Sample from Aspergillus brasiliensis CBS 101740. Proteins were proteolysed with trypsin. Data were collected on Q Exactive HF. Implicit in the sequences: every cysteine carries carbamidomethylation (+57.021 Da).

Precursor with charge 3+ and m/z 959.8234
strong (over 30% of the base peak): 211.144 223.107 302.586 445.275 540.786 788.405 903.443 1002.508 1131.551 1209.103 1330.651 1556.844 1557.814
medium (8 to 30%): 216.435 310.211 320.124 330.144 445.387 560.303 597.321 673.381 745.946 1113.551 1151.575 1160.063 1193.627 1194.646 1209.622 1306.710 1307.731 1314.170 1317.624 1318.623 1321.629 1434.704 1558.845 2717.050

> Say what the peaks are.
445.275 [y4] | 673.381 [y6] | 788.405 [y7] | 903.443 [y8] | 1002.508 [y9] | 1131.551 [y10] | 1321.629 [y11] | 1434.704 [y12] | 1209.103 [y20(2+)] | 1314.170 [y22(2+)] | 560.303 [b5] | 1330.651 [b11] | 1556.844 [b13] | 1113.551 [y10-18] | 330.144 [b3-18] | 223.107 [a2] | 211.144 [internal PI] | 310.211 [internal PIV] | 320.124 [internal W[Trp->Kynurenin]E]

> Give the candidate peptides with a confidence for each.
YSPIVQELRDELLW[Trp->Kynurenin]EVDDLDQAVK [0.90]